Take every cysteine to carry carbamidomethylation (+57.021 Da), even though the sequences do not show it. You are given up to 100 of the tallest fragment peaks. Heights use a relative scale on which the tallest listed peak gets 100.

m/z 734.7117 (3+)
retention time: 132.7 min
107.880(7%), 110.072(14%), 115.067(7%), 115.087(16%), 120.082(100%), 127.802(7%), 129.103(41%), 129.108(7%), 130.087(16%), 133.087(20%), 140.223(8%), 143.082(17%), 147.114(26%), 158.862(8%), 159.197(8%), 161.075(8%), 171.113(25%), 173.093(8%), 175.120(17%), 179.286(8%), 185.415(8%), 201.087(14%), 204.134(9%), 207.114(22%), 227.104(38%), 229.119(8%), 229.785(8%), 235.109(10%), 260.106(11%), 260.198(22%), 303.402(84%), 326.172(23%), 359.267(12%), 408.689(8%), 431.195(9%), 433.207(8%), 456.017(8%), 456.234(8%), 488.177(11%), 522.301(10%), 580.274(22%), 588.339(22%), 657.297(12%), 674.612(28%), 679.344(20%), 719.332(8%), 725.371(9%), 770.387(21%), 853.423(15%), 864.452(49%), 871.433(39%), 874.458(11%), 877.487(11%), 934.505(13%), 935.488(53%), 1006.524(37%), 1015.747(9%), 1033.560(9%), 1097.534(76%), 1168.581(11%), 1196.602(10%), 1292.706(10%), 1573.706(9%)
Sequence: FSDLGHLTPEVAAEFNDVIK (99%)
Molecular formula: C100H152N24O32 | Theoretical neutral mass: 2201.1004 Da | Share of listed intensity explained: 62% | Taxon: Drosophila melanogaster | Measured neutral mass: 2201.113 Da | Order not shown by the fragments: F1-S2, D3-H6, P9-E10, E14-F15, N16-D17
Identified fragments:
147.114,y1
260.198,y2
359.267,y3
588.339,y5
864.452,y7
935.488,y8
1006.524,y9
235.109,b2
657.297,b6
770.387,b7
871.433,b8
1097.534,b10
1196.602,b11
129.103,y1-H2O
130.087,y1-NH3
853.423,b8-H2O
207.114,a2
115.087,internal-AA-CO
143.082,internal-AA
171.113,internal-LG
173.093,internal-AE-CO
201.087,internal-AE
227.104,internal-PE
229.119,internal-DL
326.172,internal-PEV
110.072,imm H
120.082,imm F

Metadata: The sample analysed here came from Drosophila melanogaster. Digestion protease: trypsin. Fragmentation: HCD.